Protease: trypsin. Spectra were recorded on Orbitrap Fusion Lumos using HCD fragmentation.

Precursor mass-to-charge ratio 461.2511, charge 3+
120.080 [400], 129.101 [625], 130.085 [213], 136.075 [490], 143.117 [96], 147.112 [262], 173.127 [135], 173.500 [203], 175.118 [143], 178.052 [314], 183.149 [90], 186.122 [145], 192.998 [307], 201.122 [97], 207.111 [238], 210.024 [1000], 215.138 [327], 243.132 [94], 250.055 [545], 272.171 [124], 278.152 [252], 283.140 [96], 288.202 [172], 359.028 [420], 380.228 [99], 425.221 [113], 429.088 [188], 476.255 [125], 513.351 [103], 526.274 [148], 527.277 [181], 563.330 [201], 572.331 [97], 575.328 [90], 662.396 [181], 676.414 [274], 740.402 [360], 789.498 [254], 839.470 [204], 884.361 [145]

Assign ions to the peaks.
immonium F (120.080), y_1-H2O+ (129.101), y_1-NH3+ (130.085), y_1+ (147.112), a_2+ (215.138), b_2+ (243.132), y_2+ (278.152), y_3+ (425.221), y_4+ (526.274), y_6+ (740.402), y_7+ (839.470)

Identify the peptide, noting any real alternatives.
1) LEDGKVTITFMK: confident

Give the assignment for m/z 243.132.
m/z 243.132, ion b_2+, the first 2 residues (LE), charge 1+.

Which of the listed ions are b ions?
b2.

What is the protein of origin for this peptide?
Serine/threonine-protein phosphatase 5 (Ppp5c, Q60676), residues 181 to 192.

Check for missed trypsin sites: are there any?
It contains 1, located after K5.